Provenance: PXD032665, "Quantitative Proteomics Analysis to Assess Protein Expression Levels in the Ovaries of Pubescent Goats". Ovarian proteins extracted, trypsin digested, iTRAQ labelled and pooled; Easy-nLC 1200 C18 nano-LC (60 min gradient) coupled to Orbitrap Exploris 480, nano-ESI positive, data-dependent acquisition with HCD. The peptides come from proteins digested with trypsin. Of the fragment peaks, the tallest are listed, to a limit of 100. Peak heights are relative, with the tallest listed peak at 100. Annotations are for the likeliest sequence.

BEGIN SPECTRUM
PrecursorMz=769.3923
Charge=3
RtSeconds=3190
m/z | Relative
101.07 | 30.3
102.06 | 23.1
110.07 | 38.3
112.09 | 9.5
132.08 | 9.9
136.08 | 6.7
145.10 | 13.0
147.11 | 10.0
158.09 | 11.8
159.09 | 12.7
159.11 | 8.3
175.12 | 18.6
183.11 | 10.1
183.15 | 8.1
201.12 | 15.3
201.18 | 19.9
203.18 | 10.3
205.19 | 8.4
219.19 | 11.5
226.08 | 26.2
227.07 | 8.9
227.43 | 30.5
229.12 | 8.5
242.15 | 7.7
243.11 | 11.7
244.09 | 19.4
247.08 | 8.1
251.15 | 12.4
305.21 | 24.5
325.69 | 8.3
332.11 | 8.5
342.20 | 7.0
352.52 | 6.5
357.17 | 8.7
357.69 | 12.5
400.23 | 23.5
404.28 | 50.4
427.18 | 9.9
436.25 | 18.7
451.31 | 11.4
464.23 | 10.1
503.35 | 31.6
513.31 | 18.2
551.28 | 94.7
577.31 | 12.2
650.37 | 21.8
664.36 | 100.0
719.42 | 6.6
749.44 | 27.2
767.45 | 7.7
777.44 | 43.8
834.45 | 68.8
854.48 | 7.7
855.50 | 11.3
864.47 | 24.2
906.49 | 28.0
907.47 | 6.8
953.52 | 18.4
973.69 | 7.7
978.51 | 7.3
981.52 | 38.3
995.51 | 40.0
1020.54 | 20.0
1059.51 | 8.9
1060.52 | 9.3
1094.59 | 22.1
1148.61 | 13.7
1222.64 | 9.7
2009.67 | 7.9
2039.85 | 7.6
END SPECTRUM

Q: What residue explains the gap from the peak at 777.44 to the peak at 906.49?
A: Peak-to-peak difference 129.05; matches glutamate (E), residue mass 129.04.

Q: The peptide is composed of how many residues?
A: Residue count: 17.

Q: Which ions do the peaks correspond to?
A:
175.12: y1 +R
464.23: y4 +AM[Oxidation]A
577.31: y5 +L
357.69: y6^2+ +H
1059.51: y9 +MDV
436.25: b1 +[iTRAQ8plex]-M
551.28: b2 +D
664.36: b3 +I
777.44: b4 +L
906.49: b5 +E
1020.54: b6 +N
1148.61: b7 +Q
158.09: y1-NH3
400.23: y4-CH4SO
513.31: y5-CH4SO
650.37: y6-CH4SO
325.69: y6-CH4SO^2+
749.44: y7-CH4SO
864.47: y8-CH4SO
995.51: y9-CH4SO
1222.64: y11-CH4SO
342.20: DIL internal
101.07: imm. Q
102.06: imm. E
110.07: imm. H
112.09: imm. R-NH3
1060.52: y9 isotope

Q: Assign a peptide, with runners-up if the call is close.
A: {"[iTRAQ8plex]-MDILENQVMDVHLAM[Oxidation]AR": "confident, 99%"}

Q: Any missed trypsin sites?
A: No missed cleavages.

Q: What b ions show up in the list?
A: b1, b2, b3, b4, b5, b6 and b7.